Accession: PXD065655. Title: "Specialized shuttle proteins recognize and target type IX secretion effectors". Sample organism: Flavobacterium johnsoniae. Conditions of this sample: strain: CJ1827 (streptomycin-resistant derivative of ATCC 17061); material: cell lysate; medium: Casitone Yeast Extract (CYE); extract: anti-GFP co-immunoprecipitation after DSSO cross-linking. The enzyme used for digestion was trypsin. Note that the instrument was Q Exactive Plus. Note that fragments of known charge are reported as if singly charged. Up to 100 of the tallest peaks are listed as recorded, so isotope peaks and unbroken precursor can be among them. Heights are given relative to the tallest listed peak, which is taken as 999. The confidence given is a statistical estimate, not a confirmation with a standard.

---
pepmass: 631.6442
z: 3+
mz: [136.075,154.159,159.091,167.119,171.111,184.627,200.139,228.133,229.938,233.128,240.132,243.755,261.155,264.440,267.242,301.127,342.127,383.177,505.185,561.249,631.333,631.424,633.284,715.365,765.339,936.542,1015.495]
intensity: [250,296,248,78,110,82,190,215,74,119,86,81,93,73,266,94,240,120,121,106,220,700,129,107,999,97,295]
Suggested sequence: LGGLNPYWNIPDEYKN 90%
Modifications: none
Elemental formula: C88H125N21O26
Precursor mass error: +0.2 ppm
Share of listed intensity explained: 54%
Bond coverage: 5 of 15
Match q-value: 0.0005
Protein match: Protein involved in gliding motility SprC (SAMN05444388_108160, A0A1M5RIS8)
Location: 410-425
Organism: Flavobacterium johnsoniae
Peptide ends: one end was not made by the enzyme
Peak labels: 136.08 (Y immonium) | 159.09 (W immonium) | 171.11 (b2+) | 200.14 (a3+) | 228.13 (b3+) | 261.16 (y2+) | 301.13 (internal WN) | 342.13 (internal PDE) | 383.18 (y6++) | 633.28 (internal PDEYK) | 765.34 (y6+) | 1015.50 (b9+)